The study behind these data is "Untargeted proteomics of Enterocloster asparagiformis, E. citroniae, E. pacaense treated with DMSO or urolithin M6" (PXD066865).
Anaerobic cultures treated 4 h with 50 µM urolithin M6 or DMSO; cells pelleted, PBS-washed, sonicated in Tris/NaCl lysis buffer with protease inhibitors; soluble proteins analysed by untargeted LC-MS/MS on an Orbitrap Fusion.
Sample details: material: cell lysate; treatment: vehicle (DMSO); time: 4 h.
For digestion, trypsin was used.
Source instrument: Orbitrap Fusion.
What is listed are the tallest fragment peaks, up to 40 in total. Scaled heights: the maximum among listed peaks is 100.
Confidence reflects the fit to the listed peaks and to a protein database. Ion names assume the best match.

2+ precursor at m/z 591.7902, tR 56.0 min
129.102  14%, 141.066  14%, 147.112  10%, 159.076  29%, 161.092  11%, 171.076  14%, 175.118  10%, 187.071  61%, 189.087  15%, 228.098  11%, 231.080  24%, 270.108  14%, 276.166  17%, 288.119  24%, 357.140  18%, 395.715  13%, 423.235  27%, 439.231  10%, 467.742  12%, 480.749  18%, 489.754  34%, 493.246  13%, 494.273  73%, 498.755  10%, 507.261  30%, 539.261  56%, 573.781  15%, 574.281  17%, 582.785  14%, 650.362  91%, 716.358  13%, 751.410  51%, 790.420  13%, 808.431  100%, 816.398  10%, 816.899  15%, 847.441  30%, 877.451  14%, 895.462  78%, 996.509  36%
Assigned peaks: y1 +R at 175.118, y2 +T at 276.166, y3 +F at 423.235, y4 +A at 494.273, y6 +GV at 650.362, y7 +T at 751.410, y8 +G at 808.431, y9 +S at 895.462, y10 +T at 996.509, y10++ at 498.755, b2 +GE at 187.071, b3 +T at 288.119, y8-H2O at 790.420, y8-H2O++ at 395.715, y9-H2O at 877.451, y9-H2O++ at 439.231, y10-H2O++ at 489.754, b3-H2O at 270.108, b4-H2O at 357.140, a2 at 159.076, p-H2O++ at 582.785, internal TS-CO at 161.092, internal TS-H2O at 171.076, internal TS at 189.087
Interpretation: GETSGTGVAFTR
Reliability: high
Mods: none | Elemental formula: C49H79N15O19 | Precursor mass error: -1.5 ppm | Share of listed intensity explained: 72% | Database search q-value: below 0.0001 | Order taken from the database: G1-E2, G7-V8